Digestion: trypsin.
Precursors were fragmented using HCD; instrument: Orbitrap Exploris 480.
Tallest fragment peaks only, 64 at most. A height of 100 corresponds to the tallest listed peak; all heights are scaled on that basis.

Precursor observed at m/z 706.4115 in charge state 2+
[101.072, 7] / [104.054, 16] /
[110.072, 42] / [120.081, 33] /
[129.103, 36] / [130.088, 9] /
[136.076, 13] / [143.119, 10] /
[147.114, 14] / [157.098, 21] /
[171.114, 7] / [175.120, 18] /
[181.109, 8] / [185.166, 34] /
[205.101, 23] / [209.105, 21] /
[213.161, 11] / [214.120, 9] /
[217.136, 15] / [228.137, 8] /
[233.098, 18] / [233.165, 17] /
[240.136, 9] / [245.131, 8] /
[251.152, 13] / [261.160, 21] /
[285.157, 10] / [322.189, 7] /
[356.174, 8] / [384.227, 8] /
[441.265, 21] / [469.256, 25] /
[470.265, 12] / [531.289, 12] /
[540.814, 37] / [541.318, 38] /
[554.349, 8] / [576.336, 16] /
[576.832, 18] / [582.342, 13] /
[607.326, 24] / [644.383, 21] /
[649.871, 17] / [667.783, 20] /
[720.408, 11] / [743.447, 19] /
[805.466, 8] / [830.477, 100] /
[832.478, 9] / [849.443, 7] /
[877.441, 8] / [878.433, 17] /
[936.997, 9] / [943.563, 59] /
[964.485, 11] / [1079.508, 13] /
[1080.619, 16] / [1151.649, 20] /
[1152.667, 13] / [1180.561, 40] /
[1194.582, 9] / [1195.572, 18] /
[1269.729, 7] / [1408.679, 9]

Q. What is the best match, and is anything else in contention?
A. IFAHLSVLENLR 99%

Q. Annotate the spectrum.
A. 175.120 y1 +R | 531.289 y4 +ENL | 644.383 y5 +L | 743.447 y6 +V | 830.477 y7 +S | 943.563 y8 +L | 1080.619 y9 +H | 540.814 y9^2+ | 1151.649 y10 +A | 576.336 y10^2+ | 649.871 y11^2+ +F | 261.160 b2 +IF | 469.256 b4 +AH | 582.342 b5 +L | 441.265 b8^2+ +SVL | 233.165 a2 | 554.349 a5 | 181.109 int AH-CO | 185.166 int VL-CO | 209.105 int AH | 213.161 int VL | 228.137 int NL | 251.152 int HL | 322.189 int AHL | 356.174 int FAH | 470.265 int LENL | 110.072 imm(H) | 120.081 imm(F) | 541.318 y9^2+ iso1 | 576.832 y10^2+ iso1
Probably mixed in: TMTDDEITSMLR, 2+, precursor 706.82. Ions: 233.098 b2 | 607.326 y5 | 720.408 y6 | 964.485 y8 | 1079.508 y9 | 1180.561 y10